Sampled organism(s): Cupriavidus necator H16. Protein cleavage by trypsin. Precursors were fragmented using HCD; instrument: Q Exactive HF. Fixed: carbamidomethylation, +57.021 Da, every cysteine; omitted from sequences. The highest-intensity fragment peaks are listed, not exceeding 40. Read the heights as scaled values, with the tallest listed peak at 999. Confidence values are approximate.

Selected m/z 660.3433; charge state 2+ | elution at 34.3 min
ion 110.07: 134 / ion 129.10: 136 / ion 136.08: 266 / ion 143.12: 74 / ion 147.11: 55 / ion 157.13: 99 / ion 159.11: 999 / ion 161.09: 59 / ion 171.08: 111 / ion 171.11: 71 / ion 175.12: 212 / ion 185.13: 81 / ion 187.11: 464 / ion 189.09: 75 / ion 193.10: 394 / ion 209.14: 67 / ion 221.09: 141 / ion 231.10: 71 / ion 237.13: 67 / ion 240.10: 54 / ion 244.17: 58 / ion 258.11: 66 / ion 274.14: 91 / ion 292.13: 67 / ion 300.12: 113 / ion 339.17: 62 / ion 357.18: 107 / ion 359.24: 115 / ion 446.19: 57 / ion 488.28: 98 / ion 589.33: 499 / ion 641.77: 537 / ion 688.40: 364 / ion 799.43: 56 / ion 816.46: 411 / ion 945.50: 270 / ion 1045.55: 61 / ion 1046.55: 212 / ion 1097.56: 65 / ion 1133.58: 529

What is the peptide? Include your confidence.
SVSTEQVTEALR, 0.99

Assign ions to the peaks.
175.12  y1
359.24  y3
488.28  y4
589.33  y5
688.40  y6
816.46  y7
945.50  y8
1046.55  y9
1133.58  y10
187.11  b2
274.14  b3
799.43  y7-NH3
357.18  b4-H2O
159.11  a2
157.13  int(AL-CO)
161.09  int(ST-CO)
171.08  int(ST-H2O)
185.13  int(AL)
189.09  int(ST)
231.10  int(TE)
240.10  int(EQ-H2O)
258.11  int(EQ)
446.19  int(STEQ)

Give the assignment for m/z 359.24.
The peak at m/z 359.24 is the ion y3, which here means the last 3 residues (ALR), charge 1+.

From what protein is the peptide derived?
Iron-sulfur cluster carrier protein (mrp, Q0K7K2), residues 2 to 13; the same sequence is also encoded elsewhere (other genes: 1).

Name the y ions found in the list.
y1, y3, y4, y5, y6, y7, y8, y9 and y10.